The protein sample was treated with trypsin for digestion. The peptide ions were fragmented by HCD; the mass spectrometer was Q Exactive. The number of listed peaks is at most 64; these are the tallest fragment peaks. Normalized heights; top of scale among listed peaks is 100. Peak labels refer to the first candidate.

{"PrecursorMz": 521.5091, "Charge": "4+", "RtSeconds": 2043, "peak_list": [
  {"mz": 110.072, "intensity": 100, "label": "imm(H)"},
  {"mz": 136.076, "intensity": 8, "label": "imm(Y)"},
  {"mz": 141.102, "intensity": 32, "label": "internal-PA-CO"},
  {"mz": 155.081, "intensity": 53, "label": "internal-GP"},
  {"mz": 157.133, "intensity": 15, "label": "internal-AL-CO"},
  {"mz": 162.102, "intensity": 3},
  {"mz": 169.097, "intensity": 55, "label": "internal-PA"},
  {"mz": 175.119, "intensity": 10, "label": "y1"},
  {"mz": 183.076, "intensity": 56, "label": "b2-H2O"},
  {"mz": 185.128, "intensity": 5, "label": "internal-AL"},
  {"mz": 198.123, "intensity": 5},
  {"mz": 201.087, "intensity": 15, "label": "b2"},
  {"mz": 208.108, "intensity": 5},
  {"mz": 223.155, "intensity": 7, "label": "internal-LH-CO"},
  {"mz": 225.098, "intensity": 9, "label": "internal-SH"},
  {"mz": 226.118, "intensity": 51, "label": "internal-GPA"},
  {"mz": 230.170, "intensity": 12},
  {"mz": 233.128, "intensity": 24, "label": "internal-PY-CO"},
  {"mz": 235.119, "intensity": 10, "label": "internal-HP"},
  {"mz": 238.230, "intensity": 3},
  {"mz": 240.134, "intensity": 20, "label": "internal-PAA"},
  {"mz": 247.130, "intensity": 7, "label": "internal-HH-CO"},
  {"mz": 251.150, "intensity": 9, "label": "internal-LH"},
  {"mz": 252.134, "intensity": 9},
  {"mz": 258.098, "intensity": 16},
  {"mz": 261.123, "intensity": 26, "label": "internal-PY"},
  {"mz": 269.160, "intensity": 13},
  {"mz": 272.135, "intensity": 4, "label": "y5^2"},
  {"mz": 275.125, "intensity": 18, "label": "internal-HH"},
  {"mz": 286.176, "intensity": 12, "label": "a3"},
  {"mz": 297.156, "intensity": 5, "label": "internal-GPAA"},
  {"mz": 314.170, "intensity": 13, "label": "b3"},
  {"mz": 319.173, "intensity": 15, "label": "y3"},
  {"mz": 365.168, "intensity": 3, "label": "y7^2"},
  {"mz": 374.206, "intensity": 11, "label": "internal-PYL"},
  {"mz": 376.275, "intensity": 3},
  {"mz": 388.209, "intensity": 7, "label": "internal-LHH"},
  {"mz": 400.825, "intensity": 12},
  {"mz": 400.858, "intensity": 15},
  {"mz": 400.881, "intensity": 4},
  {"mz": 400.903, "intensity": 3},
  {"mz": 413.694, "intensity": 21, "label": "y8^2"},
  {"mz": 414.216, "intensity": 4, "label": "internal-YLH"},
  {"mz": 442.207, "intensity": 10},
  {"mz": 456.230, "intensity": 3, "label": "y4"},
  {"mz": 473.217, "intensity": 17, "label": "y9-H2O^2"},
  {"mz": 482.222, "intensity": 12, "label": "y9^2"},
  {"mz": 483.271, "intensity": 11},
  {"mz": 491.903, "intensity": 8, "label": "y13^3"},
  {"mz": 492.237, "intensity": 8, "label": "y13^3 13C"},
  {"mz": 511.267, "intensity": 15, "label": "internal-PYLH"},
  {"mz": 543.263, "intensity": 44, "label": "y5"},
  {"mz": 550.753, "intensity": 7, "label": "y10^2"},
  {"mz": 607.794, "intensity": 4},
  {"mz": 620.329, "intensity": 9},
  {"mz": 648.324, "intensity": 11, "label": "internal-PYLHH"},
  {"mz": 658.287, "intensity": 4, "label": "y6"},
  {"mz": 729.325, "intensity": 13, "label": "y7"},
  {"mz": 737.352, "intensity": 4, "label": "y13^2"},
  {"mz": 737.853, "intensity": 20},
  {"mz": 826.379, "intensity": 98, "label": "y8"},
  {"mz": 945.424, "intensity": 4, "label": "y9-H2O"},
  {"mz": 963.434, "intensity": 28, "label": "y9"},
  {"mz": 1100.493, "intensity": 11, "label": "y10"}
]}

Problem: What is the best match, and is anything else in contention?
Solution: [Acetyl]-SALGPAAPYLHHPADSHSGR
Confidence in the match: 99%

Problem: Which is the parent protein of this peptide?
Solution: COMM domain-containing protein 5 (Commd5, G3V6K0), residues 2 to 21.